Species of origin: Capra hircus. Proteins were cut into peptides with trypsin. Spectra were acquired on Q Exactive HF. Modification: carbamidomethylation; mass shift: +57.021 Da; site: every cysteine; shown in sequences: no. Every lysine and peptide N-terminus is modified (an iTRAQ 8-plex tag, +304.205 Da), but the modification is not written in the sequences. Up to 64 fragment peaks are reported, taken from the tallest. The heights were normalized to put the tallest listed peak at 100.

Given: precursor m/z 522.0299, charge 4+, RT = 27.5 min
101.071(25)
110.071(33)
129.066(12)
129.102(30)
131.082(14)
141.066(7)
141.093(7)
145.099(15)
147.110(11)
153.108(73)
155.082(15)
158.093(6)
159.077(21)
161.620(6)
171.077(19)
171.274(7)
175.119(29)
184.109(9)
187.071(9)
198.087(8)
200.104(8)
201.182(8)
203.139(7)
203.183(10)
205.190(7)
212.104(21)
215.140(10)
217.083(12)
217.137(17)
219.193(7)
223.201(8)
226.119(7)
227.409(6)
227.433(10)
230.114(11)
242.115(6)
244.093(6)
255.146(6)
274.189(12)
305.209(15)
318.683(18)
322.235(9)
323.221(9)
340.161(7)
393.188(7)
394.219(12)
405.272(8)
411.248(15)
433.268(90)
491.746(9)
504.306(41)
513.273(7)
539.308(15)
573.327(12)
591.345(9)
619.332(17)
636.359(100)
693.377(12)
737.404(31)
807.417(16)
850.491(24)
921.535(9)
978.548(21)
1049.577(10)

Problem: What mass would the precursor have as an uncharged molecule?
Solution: From (m/z − 1.00728) × 4 we get 2084.090 Da.

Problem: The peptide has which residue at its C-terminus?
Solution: Residue: arginine (R).

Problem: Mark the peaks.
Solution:
ion	m/z
y1	175.119
y2	274.189
y3	411.248
y4	539.308
y5	636.359
y5 2+	318.683
y6	737.404
y7	850.491
y8	921.535
y9	978.548
y10	1049.577
b1	433.268
b2	504.306
b3	591.345
b5	807.417
y1-NH3	158.093
y3-NH3	394.219
y5-NH3	619.332
b3-H2O	573.327
a1	405.272
int AG	129.066
int AS-CO	131.082
int AS-H2O	141.066
int AS	159.077
int DA	187.071
int AGA	200.104
int AGT-H2O	212.104
int LT	215.140
int TD	217.083
int PQ	226.119
int AGT	230.114
int DAG	244.093
imm Q	101.071
imm H	110.071

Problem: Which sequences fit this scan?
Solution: QASTDAGTAGALTPQHVR
Estimated confidence: 0.99

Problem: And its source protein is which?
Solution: Transcriptional coactivator YAP1 (YAP1, A0A452EYJ3), residues 106 to 123.

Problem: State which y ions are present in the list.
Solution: y1, y2, y3, y4, y5, y6, y7, y8, y9 and y10.

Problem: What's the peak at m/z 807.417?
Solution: m/z 807.417 is labelled b5, which refers to the first 5 residues (QASTD), charge 1+.

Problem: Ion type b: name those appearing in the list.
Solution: b1, b2, b3 and b5.